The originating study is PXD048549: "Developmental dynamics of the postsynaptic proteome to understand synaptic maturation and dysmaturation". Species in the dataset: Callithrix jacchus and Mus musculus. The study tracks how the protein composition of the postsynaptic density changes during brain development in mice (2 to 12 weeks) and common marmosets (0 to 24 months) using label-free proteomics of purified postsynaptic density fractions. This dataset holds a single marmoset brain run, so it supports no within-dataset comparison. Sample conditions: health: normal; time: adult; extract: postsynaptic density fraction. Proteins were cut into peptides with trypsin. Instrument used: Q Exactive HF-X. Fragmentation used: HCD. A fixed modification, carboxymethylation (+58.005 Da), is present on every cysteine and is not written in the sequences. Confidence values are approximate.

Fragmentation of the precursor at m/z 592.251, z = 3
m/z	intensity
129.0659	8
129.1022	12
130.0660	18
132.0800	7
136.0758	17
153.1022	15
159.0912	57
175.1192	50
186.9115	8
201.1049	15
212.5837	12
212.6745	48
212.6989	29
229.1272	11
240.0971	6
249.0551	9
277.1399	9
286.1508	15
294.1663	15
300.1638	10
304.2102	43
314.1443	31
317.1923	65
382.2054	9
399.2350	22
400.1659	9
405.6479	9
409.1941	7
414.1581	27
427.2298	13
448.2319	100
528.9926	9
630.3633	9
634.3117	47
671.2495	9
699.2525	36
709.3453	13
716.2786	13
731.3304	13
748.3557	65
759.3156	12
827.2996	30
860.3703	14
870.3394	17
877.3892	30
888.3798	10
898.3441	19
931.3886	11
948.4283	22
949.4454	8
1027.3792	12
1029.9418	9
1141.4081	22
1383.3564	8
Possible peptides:
1. HRDCEQAENWMAAR [99%]
Elemental formula: C71H107N25O25S2
Theoretical neutral mass: 1773.7311 Da
Share of listed intensity explained: 57%
Backbone bonds with an ion: 10 of 13
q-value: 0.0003
Observed mass: 1773.731 Da
Cleavage: one end was not made by the enzyme
Residues whose order the peaks leave open: H1-R2, C4-E5
Peak identities: 448.2319 (y4), 748.3557 (y6), 317.1923 (y3), 159.0912 (imm(W)), 175.1192 (y1), 634.3117 (y5), 699.2525 (b5), 877.3892 (y7), 827.2996 (b6), 414.1581 (b6++), 948.4283 (y8), 898.3441 (b7), 294.1663 (b2), 860.3703 (y7-NH3), 731.3304 (y6-NH3), 1027.3792 (b8), 229.1272 (y2-NH3), 300.1638 (y3-NH3), 671.2495 (a5), 405.6479 (b6-NH3++), 277.1399 (b2-NH3), 409.1941 (b3)